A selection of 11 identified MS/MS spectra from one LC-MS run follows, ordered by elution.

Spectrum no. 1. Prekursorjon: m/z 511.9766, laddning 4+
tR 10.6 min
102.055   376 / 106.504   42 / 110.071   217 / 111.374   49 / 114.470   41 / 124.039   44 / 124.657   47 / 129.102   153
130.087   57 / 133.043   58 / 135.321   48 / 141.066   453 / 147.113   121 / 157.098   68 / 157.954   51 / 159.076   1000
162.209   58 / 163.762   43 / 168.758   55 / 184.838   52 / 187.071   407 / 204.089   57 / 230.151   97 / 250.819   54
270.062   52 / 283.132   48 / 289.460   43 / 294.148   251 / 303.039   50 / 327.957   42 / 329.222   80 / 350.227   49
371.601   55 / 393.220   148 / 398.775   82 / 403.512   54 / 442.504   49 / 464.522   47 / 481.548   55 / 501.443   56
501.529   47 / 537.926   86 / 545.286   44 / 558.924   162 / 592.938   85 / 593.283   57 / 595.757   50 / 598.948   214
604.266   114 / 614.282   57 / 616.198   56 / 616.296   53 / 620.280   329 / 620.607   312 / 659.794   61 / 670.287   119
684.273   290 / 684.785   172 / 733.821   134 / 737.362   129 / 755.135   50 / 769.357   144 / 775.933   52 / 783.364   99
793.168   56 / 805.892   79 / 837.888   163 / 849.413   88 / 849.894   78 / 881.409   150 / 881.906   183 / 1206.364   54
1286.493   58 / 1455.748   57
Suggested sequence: GEPSHENNRQEDC[Carbamidomethyl]VVM[Oxidation]K
Probability: 90%
Theoretical neutral mass: 2043.8738 Da; Precursor mass error: +1.7 ppm; Neutral mass: 2043.877 Da; Residues the ladder does not order: G1-E2, P3-S4, H5-V14
Identified fragments:
mz,ion
147.113,y1
294.148,y2
393.220,y3
558.924,y13³⁺
620.280,y15³⁺
187.071,b2
129.102,y1-H2O
130.087,y1-NH3
230.151,y2-CH4SO
329.222,y3-CH4SO
159.076,a2
102.055,Imm-E
110.071,Imm-H
133.043,Imm-C(cam)

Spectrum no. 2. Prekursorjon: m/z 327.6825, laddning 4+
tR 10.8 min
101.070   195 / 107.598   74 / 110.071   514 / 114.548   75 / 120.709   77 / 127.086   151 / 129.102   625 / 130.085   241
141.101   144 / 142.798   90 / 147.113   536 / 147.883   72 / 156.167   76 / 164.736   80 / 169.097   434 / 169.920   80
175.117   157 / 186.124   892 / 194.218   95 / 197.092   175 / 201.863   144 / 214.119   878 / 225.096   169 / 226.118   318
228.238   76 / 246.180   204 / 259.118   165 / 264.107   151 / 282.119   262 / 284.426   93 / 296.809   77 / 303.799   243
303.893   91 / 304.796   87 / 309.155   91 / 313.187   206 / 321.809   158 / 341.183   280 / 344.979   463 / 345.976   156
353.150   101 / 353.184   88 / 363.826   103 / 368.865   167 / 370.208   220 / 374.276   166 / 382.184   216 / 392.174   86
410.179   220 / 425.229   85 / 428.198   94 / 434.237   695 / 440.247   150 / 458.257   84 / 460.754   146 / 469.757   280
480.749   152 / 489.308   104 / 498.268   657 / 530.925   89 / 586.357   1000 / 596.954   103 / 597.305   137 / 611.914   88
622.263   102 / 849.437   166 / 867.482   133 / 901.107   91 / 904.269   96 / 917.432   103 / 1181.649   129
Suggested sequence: VNVGAGSHPN[Deamidated]KVK
Probability: 99%
Theoretical neutral mass: 1306.6993 Da; Precursor mass error: +1.2 ppm; Neutral mass: 1306.701 Da; Residues the ladder does not order: V1-N2, S7-H8
Identified fragments:
mz,ion
147.113,y1
246.180,y2
374.276,y3
489.308,y4
586.357,y5
434.237,y8²⁺
469.757,y9²⁺
214.119,b2
313.187,b3
370.208,b4
498.268,b6
129.102,y1-H2O
130.085,y1-NH3
425.229,y8-H2O²⁺
460.754,y9-H2O²⁺
197.092,b2-NH3
353.184,b4-NH3
186.124,a2
225.096,internal SH
264.107,internal GSH-H2O
282.119,internal GSH
341.183,internal PN[Deamidated]K
110.071,Imm-H

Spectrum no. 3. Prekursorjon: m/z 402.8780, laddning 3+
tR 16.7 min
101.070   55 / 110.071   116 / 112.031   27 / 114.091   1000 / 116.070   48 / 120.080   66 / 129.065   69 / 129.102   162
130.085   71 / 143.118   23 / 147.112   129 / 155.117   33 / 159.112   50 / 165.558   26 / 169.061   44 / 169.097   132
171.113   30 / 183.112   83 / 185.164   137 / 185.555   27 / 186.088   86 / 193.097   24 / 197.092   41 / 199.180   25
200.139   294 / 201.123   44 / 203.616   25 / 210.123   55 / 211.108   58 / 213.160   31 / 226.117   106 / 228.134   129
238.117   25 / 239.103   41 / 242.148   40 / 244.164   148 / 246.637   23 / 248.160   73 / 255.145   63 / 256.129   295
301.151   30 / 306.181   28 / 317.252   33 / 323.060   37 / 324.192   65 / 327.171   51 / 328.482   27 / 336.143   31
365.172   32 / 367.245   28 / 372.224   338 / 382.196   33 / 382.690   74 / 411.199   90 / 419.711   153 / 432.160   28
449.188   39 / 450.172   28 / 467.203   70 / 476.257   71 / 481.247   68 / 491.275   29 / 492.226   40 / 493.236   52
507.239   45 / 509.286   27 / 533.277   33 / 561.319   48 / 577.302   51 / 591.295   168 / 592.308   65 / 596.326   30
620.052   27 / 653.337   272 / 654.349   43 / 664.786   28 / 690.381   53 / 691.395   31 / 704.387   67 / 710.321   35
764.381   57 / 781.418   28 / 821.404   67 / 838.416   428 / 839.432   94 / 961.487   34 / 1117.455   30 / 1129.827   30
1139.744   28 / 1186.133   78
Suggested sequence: [Acetyl]-VNIGQGSHPQK
Probability: 99%
Theoretical neutral mass: 1205.6153 Da; Precursor mass error: -2.6 ppm; Neutral mass: 1205.612 Da; Residues the ladder does not order: G4-Q5, G6-S7, P9-Q10
Identified fragments:
mz,ion
147.112,y1
372.224,y3
509.286,y4
255.145,y4²⁺
653.337,y6
327.171,y6²⁺
838.416,y8
419.711,y8²⁺
476.257,y9²⁺
533.277,y10²⁺
256.129,b2
129.102,y1-H2O
130.085,y1-NH3
491.275,y4-H2O
382.196,y7-H2O²⁺
382.690,y7-NH3²⁺
411.199,y8-NH3²⁺
238.117,b2-H2O
239.103,b2-NH3
114.091,a1
228.134,a2
143.118,internal IG-CO
171.113,internal IG
186.088,internal GQ
226.117,internal PQ
101.070,Imm-Q
110.071,Imm-H

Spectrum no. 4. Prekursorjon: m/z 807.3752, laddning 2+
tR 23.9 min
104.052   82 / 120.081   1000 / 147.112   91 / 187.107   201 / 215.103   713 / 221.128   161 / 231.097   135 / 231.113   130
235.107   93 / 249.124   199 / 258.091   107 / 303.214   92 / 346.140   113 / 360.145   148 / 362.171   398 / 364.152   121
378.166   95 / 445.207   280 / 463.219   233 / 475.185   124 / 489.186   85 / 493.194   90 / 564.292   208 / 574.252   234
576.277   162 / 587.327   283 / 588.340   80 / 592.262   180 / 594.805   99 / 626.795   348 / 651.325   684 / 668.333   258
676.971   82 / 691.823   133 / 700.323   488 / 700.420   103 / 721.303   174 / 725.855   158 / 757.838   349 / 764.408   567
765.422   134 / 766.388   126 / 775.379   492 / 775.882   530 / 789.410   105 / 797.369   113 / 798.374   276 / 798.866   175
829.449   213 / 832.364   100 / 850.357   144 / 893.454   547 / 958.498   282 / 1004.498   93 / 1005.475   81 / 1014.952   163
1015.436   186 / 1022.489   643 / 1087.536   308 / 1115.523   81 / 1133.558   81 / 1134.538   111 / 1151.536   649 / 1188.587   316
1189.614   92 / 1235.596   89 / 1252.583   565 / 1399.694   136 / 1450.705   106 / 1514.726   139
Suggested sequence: VDFTEEEISNM[Oxidation]RK
Probability: 99%
Theoretical neutral mass: 1612.7403 Da; Precursor mass error: -2.7 ppm; Neutral mass: 1612.736 Da; Residues the ladder does not order: N10-M11
Identified fragments:
mz,ion
147.112,y1
303.214,y2
564.292,y4
651.325,y5
764.408,y6
893.454,y7
1022.489,y8
1151.536,y9
576.277,y9²⁺
1252.583,y10
626.795,y10²⁺
700.323,y11²⁺
757.838,y12²⁺
215.103,b2
362.171,b3
463.219,b4
592.262,b5
721.303,b6
587.327,y5-CH4SO
829.449,y7-CH4SO
958.498,y8-CH4SO
1005.475,y8-NH3
1087.536,y9-CH4SO
1188.587,y10-CH4SO
668.333,y11-CH4SO²⁺
691.823,y11-NH3²⁺
445.207,b4-H2O
574.252,b5-H2O
187.107,a2
775.379,parent-CH4SO²⁺
798.374,parent-H2O²⁺
798.866,parent-NH3²⁺
221.128,internal FT-CO
231.097,internal TE
231.113,internal FT-H2O
249.124,internal FT
346.140,internal DFT-H2O
364.152,internal DFT
378.166,internal FTE
489.186,internal TEEE
493.194,internal DFTE
104.052,Imm-M
120.081,Imm-F
775.882,parent-CH4SO²⁺+i

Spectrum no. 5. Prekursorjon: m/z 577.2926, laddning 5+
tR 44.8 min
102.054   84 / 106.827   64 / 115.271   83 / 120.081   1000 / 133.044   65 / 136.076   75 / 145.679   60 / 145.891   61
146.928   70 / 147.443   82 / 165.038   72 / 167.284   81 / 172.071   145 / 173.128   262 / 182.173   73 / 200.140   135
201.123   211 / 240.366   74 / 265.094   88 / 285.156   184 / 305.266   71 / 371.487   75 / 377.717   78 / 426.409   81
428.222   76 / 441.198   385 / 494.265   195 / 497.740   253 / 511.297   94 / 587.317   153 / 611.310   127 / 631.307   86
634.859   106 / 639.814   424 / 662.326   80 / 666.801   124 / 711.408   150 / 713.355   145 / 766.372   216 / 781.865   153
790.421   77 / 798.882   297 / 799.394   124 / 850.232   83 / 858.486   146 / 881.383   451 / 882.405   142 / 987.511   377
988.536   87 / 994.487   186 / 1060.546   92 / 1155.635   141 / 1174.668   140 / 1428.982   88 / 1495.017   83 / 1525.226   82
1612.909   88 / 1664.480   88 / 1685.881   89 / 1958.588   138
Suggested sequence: IGDKPISFEVSIGNFGNLIDGGSHHGSK
Probability: 90%
Theoretical neutral mass: 2881.4359 Da; Precursor mass error: -3.2 ppm; Neutral mass: 2881.427 Da; Residues the ladder does not order: I1-P5, I6-S7, V10-S11, G13-N14, N17-L18, G21-H24, H25-K28
Identified fragments:
mz,ion
428.222,y4
766.372,y8
881.383,y9
441.198,y9²⁺
994.487,y10
497.740,y10²⁺
611.310,y12²⁺
639.814,y13²⁺
713.355,y14²⁺
798.882,y16²⁺
511.297,b5
711.408,b7
858.486,b8
987.511,b9
494.265,b9²⁺
587.317,b11²⁺
631.307,y13-NH3²⁺
1155.635,b11-H2O
634.859,b12-H2O²⁺
172.071,internal GN
173.128,internal IS-CO
201.123,internal IS
285.156,internal IGN
102.054,Imm-E
120.081,Imm-F

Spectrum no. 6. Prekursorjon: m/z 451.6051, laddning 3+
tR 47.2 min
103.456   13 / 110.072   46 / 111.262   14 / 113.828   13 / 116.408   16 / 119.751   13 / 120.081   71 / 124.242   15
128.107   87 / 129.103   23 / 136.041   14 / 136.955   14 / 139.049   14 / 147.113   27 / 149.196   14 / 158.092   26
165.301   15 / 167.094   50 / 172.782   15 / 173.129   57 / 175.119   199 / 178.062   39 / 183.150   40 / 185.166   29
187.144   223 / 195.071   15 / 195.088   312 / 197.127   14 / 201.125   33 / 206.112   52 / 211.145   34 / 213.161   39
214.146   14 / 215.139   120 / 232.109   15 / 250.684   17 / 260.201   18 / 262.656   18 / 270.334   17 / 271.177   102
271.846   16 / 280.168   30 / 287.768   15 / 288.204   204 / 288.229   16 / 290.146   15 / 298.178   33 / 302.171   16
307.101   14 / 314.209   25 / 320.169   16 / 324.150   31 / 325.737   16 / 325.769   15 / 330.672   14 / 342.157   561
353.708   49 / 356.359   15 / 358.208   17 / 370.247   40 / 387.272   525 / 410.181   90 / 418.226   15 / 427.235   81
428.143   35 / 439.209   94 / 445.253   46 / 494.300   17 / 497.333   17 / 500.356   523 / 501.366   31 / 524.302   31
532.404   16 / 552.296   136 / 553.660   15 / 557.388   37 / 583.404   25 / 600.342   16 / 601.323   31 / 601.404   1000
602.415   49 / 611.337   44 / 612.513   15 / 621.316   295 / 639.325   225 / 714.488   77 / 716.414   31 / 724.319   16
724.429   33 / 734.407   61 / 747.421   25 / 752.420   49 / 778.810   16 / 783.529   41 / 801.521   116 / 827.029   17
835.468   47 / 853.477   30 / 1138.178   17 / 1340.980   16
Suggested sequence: GHFPLSITLVLR
Probability: 99%
Theoretical neutral mass: 1351.7976 Da; Precursor mass error: -3.1 ppm; Neutral mass: 1351.793 Da; Residues the ladder does not order: G1-H2
Identified fragments:
mz,ion
175.119,y1
288.204,y2
387.272,y3
500.356,y4
250.684,y4²⁺
601.404,y5
714.488,y6
801.521,y7
195.088,b2
342.157,b3
439.209,b4
552.296,b5
639.325,b6
320.169,b6²⁺
427.235,b8²⁺
158.092,y1-NH3
271.177,y2-NH3
370.247,y3-NH3
621.316,b6-H2O
418.226,b8-H2O²⁺
524.302,b10-H2O²⁺
167.094,a2
173.129,internal LS-CO
183.150,internal PL-CO
185.166,internal LV-CO
187.144,internal IT-CO
197.127,internal IT-H2O
201.125,internal LS
211.145,internal PL
213.161,internal LV
215.139,internal IT
280.168,internal PLS-H2O
298.178,internal PLS
302.171,internal SIT
314.209,internal LSI
110.072,Imm-H
120.081,Imm-F

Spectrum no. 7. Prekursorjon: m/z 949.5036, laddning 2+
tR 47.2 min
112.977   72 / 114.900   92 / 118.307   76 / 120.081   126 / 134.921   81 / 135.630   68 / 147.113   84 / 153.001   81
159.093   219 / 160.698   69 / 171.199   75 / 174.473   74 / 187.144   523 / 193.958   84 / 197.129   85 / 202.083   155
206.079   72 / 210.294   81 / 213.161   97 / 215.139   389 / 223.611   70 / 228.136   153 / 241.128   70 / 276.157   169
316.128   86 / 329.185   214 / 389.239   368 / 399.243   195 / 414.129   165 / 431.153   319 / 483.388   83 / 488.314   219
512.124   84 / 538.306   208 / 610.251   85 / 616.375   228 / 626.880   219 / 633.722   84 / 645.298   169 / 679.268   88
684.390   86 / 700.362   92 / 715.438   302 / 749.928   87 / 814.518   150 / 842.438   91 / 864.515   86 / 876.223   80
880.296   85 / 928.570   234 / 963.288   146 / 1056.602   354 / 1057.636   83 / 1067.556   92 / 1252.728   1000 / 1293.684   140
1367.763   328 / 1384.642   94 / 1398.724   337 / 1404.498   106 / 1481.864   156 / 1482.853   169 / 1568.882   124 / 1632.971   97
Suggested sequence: TLNSNDPVQNVVQVLEK as its M+1 isotope
Probability: 90%
Theoretical neutral mass: 1895.9953 Da; Neutral mass: 1896.993 Da (M+1 peak); Residues the ladder does not order: T1-L2, S4-N5, P7-V8
Identified fragments:
mz,ion
147.113,y1
276.157,y2
389.239,y3
488.314,y4
616.375,y5
715.438,y6
814.518,y7
928.570,y8
1056.602,y9
1252.728,y11
626.880,y11²⁺
1367.763,y12
684.390,y12²⁺
215.139,b2
329.185,b3
645.298,b6
197.129,b2-H2O
187.144,a2
202.083,internal NS
213.161,internal VL
228.136,internal LN
316.128,internal NSN
431.153,internal NSND
538.306,internal PVQNV

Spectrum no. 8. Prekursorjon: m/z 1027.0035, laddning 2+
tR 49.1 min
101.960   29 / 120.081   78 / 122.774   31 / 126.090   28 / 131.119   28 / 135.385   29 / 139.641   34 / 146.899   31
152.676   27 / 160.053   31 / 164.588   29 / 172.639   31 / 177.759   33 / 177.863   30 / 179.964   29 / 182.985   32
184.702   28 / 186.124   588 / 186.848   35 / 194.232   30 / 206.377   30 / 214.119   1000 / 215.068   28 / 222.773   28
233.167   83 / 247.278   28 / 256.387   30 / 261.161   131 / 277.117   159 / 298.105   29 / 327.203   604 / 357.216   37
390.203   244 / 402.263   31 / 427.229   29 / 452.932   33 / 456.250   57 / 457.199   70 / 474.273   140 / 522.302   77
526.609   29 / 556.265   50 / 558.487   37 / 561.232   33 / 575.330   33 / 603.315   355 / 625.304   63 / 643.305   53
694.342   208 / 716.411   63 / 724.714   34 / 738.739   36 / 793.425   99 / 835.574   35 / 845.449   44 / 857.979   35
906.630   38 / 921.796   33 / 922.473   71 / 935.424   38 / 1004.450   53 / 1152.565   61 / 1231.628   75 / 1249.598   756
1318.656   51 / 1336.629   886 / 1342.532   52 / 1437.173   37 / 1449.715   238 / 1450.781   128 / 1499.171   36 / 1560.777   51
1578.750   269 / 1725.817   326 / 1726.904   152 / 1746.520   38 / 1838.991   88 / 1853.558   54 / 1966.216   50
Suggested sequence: NVIFEISPTEEVGDFEVK as its M+1 isotope
Probability: 90%
Theoretical neutral mass: 2051.0099 Da; Neutral mass: 2051.992 Da (M+1 peak); Residues the ladder does not order: N1-V2, P8-V12, G13-K18
Identified fragments:
mz,ion
694.342,y6
1249.598,y11
625.304,y11²⁺
1336.629,y12
1449.715,y13
1578.750,y14
1725.817,y15
214.119,b2
327.203,b3
474.273,b4
603.315,b5
357.216,y3-H2O
186.124,a2
233.167,internal IF-CO
261.161,internal IF
277.117,internal FE
390.203,internal IFE
556.265,internal PTEEV
120.081,Imm-F

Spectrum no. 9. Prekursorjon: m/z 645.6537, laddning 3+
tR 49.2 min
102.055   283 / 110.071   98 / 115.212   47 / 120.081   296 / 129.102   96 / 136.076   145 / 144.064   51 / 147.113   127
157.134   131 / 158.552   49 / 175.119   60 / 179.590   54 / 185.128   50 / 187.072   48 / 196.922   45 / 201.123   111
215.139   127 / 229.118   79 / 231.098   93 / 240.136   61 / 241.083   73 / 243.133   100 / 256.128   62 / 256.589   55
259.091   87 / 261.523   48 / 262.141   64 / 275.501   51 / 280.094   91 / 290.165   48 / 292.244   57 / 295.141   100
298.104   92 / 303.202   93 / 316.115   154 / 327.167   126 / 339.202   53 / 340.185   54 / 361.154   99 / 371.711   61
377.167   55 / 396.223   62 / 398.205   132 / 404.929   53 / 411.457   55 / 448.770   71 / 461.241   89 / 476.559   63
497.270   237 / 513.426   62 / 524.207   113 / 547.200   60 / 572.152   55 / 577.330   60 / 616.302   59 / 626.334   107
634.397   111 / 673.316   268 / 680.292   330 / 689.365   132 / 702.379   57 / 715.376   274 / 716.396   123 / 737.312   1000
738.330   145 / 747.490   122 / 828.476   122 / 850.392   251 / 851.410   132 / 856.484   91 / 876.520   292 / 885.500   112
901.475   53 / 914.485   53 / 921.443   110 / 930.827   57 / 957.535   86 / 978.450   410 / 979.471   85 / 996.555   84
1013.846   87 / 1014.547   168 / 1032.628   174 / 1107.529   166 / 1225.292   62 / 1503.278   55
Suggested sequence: TGPAAVFALEGALGGVM[Oxidation]DDK
Probability: 99%
Theoretical neutral mass: 1933.9455 Da; Precursor mass error: -3.2 ppm; Neutral mass: 1933.939 Da; Residues the ladder does not order: T1-P3, F7-A8, G15-V16
Identified fragments:
mz,ion
147.113,y1
262.141,y2
377.167,y3
524.207,y4
680.292,y6
737.312,y7
850.392,y8
921.443,y9
978.450,y10
256.128,b3
327.167,b4
398.205,b5
497.270,b6
715.376,b8
828.476,b9
129.102,y1-H2O
673.316,y7-CH4SO
626.334,b7-H2O
240.136,internal PAA
339.202,internal PAAV
361.154,internal GGVM[Oxidation]
461.241,internal FALE
102.055,Imm-E
120.081,Imm-F

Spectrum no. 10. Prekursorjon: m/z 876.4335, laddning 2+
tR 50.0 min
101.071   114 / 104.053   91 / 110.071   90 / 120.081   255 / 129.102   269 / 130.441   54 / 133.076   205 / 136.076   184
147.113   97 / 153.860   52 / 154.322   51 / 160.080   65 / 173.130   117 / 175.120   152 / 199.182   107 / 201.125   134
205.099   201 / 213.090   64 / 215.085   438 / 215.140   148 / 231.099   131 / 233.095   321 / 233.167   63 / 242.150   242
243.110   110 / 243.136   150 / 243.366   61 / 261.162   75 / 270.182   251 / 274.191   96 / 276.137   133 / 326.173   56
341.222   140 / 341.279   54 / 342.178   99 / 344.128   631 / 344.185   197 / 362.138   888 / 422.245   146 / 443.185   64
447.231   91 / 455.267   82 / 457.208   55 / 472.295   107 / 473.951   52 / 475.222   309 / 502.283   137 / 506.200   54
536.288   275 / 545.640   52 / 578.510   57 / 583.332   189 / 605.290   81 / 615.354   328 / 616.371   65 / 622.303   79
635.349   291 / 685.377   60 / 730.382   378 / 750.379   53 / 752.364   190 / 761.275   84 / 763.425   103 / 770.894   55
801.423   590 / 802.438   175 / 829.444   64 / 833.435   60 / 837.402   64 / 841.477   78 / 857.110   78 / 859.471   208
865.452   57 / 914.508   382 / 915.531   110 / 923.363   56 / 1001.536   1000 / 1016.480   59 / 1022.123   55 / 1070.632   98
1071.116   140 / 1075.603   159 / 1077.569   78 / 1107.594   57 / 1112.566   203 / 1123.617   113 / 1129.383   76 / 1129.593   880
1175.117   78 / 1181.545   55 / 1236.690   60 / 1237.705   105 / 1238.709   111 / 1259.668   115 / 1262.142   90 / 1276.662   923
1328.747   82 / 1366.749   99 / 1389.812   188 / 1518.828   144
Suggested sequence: MTELFQSLADLNNVR as its M+1 isotope
Probability: 90%
Theoretical neutral mass: 1749.8720 Da; Neutral mass: 1750.852 Da (M+1 peak); Residues the ladder does not order: M1-T2, L11-N13
Identified fragments:
mz,ion
175.120,y1
274.191,y2
615.354,y5
730.382,y6
801.423,y7
914.508,y8
1001.536,y9
1129.593,y10
1276.662,y11
233.095,b2
362.138,b3
475.222,b4
1112.566,y10-NH3
215.085,b2-H2O
344.128,b3-H2O
457.208,b4-H2O
205.099,a2
173.130,internal SL-CO
201.125,internal SL
215.140,internal EL-CO
231.099,internal TE
243.136,internal EL
342.178,internal LNN
101.071,Imm-Q
104.053,Imm-M
120.081,Imm-F

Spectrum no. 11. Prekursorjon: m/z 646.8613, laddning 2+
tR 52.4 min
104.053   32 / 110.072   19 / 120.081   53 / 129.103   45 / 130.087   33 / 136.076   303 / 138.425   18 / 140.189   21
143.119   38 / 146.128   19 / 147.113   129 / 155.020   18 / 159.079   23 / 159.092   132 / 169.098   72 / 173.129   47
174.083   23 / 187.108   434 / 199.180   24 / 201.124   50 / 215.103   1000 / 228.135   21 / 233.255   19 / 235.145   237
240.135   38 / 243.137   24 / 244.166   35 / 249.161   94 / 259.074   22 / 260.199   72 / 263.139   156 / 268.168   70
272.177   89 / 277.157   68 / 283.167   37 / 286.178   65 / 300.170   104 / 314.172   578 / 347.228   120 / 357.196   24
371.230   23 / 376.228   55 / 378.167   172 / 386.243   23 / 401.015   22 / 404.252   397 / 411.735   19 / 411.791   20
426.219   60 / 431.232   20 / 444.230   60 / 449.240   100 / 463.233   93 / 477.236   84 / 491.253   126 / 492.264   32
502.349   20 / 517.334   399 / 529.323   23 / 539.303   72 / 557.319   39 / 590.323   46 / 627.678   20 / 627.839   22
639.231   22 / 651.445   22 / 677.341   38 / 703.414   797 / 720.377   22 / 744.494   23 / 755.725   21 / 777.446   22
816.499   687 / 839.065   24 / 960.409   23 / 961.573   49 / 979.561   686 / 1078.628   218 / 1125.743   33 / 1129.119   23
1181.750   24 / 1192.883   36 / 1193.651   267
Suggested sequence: VDVYLWLGSIK
Probability: 99%
Theoretical neutral mass: 1291.7176 Da; Precursor mass error: -7.4 ppm; Neutral mass: 1291.708 Da; Residues the ladder does not order: none
Identified fragments:
mz,ion
147.113,y1
260.199,y2
347.228,y3
404.252,y4
517.334,y5
703.414,y6
816.499,y7
979.561,y8
1078.628,y9
1193.651,y10
215.103,b2
314.172,b3
477.236,b4
590.323,b5
129.103,y1-H2O
130.087,y1-NH3
386.243,y4-H2O
187.108,a2
286.178,a3
449.240,a4
173.129,internal SI-CO
201.124,internal SI
235.145,internal VY-CO
249.161,internal YL-CO
263.139,internal VY
272.177,internal LW-CO
277.157,internal YL
300.170,internal LW
371.230,internal LGSI
378.167,internal DVY
463.233,internal YLW
491.253,internal DVYL
136.076,Imm-Y
159.092,Imm-W

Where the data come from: Sample origin: Homo sapiens. Proteins were proteolysed with trypsin. Dissociation method: HCD.